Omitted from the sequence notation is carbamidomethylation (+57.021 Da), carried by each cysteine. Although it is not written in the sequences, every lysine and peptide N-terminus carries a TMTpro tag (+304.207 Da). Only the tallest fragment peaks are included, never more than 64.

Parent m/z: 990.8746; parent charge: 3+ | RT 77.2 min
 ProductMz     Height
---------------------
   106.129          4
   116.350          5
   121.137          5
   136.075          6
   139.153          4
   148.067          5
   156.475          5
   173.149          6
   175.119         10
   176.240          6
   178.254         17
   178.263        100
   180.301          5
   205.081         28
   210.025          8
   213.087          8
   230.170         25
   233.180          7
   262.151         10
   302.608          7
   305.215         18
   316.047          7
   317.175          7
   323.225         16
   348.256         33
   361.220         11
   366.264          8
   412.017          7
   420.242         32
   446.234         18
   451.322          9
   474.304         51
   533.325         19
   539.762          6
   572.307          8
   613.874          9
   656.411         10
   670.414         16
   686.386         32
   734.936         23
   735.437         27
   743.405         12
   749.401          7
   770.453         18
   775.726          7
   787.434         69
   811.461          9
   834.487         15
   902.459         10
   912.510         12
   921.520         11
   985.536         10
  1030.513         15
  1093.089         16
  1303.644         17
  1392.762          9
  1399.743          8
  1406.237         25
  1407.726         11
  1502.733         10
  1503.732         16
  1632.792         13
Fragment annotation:
175.119	y1
262.151	y2
361.220	y3
474.304	y4
686.386	y6
787.434	y7
902.459	y8
1030.513	y9
1303.644	y12
1502.733	y14
420.242	b1
533.325	b2
613.874	b5^2+
670.414	b6^2+
734.936	b7^2+
770.453	b8^2+
834.487	b9^2+
921.520	b11^2+
572.307	y5-17
912.510	b11-18^2+
213.087	int(PD)
305.215	tag ion
735.437	b7^2+ isotope
1503.732	y14 isotope
Candidate: DLFNKLEAQSSVQDTPDIVSR, 0.99
Modified residues: only the fixed ones
Monoisotopic mass: 2969.5955 Da
Explained intensity: 49%
Bond coverage: 16 of 20
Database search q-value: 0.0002
Source protein: Phosphofurin acidic cluster sorting protein 2 (Pacs2, Q3V3Q7)
Location: 587-607
Organism: Mus musculus
Measured neutral mass: 2969.602 Da
Residues the ladder does not order: F3-K5, P16-D17

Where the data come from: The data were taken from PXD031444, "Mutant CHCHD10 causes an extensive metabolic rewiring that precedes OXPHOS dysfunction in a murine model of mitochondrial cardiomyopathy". Organism: Mus musculus. The proteins underwent trypsin digestion. Peptides were fragmented with HCD and the spectra were recorded on Orbitrap Fusion Lumos.